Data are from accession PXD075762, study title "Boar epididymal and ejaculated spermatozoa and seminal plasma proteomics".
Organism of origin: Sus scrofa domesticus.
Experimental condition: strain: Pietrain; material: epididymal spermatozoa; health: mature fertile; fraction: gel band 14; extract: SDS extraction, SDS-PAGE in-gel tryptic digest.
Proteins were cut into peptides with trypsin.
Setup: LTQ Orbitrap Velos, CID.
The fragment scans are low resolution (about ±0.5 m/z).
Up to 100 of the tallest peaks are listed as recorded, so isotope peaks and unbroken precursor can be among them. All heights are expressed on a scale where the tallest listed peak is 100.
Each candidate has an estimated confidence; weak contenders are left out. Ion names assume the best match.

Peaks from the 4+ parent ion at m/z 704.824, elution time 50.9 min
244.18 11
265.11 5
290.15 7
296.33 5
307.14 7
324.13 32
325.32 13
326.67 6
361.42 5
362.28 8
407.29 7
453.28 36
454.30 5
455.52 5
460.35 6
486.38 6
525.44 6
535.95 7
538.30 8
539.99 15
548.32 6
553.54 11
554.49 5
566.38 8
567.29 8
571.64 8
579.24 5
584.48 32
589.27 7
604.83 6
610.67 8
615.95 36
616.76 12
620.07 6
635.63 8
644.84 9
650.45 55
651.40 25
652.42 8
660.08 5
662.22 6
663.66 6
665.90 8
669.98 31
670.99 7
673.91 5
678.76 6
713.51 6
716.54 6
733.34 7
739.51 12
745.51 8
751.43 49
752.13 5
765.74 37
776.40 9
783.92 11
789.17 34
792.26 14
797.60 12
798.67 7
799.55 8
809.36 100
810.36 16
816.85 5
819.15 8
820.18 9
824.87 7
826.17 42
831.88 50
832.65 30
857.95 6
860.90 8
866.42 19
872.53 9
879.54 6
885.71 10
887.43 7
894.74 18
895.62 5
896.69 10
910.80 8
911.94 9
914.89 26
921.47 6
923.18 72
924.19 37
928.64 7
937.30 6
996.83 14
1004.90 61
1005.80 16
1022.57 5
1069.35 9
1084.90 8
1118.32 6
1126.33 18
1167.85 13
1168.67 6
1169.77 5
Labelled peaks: b2 = 324.13; b3 = 453.28; b3 isotope = 454.30; a4 = 538.30; y13^3+ = 539.99; y4 = 553.54; y4 isotope = 554.49; b4 = 566.38; y9^2+ = 584.48; y16^3+ = 615.95; y5 = 650.45; y5 isotope = 651.40; y19^3+ = 751.43; y12^2+ = 765.74; y20^3+ = 789.17; b6-NH3 = 792.26; y6 = 797.60; y6 isotope = 798.67; b6 or y13^2+ = 809.36; y21^3+ = 831.88; y14^2+ = 866.42; y15^2+ = 894.74; y16^2+ = 923.18; y17^2+ = 1004.90; y18^2+ or b9-NH3 = 1069.35; y19^2+ = 1126.33
Top candidate: YC(+57.02)EINEYGGNSFSKPC(+57.02)IFPSKYR
Assignment confidence: high
Could also be: none
PTMs: carbamidomethylation on C2 and carbamidomethylation on C16 | Molecular formula: C126H182N32O38S2 | Calculated monoisotopic mass: 2815.2734 Da | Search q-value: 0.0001 | From protein: Epididymal sperm-binding protein 1 (ELSPBP1, Q7YR83) | Position in protein: 114-136 | Species: Sus scrofa | Order not shown by the fragments: Y1-C2, N5-E6, F12-K14, P15-I17, S20-R23